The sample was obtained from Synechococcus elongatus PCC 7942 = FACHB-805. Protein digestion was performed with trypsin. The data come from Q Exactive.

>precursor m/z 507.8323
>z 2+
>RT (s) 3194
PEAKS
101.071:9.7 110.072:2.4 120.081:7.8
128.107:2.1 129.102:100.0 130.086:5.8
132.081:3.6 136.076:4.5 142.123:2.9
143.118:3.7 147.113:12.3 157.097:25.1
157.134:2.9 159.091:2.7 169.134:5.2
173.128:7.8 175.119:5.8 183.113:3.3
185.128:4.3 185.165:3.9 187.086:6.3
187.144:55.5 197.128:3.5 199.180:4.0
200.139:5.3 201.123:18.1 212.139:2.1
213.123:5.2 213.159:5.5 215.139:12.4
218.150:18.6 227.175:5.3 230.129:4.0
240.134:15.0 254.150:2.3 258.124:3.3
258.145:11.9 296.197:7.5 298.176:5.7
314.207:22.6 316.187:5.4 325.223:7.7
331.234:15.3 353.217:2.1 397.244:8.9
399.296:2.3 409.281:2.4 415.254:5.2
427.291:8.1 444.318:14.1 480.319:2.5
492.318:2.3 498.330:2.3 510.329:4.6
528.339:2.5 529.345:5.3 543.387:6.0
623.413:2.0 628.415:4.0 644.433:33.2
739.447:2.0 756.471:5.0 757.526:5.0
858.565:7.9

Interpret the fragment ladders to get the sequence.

Precursor (2+) at m/z 507.8323: neutral mass 1013.650 Da.

The y ladder begins at 19.018 (water plus a proton) and is read from the C-terminus:
y1 147.113: +128.095 = K
y2 218.150: +71.037 = A
y3 331.234: +113.084 = L/I
y4 444.318: +113.084 = L/I
y5 543.387: +99.069 = V
y6 644.433: +101.046 = T
y8 858.565: +214.132 = a gap consistent with L/I + T
MH+ minus the last y ion: 156.09 = a gap consistent with R, or G + V

For the b series, read from the N-terminus and start from a proton (1.007):
b? 157.097: +156.090 = a gap consistent with R, or G + V
b? 258.145: +101.048 = T

From b 258.145, y 644.433 and the neutral mass: 113.09 = L/I

What the steps support is <156.090>TLTVLLAK; they leave the rest open. Each L may be isoleucine.

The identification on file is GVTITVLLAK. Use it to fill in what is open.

156.090 = GV (calculated 156.090)
The whole peptide comes to 1013.648 Da, against 1013.650 measured.

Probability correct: 0.99
Annotation: 129.102: a2, 130.086: y1-NH3, 147.113: y1, 157.097: b2, 157.134: internal-LA-CO, 185.128: internal-LA, 185.165: internal-VL-CO, 187.144: internal-TI-CO, 197.128: internal-TI-H2O, 199.180: internal-LL-CO, 200.139: y2-H2O, 201.123: y2-NH3, 213.159: internal-VL, 215.139: internal-TI, 218.150: y2, 227.175: internal-LL, 240.134: b3-H2O, 258.145: b3, 298.176: internal-TIT-H2O, 314.207: y3-NH3, 316.187: internal-TIT, 331.234: y3, 353.217: b4-H2O, 415.254: internal-VTIT, 427.291: y4-NH3, 444.318: y4, 543.387: y5, 644.433: y6, 858.565: y8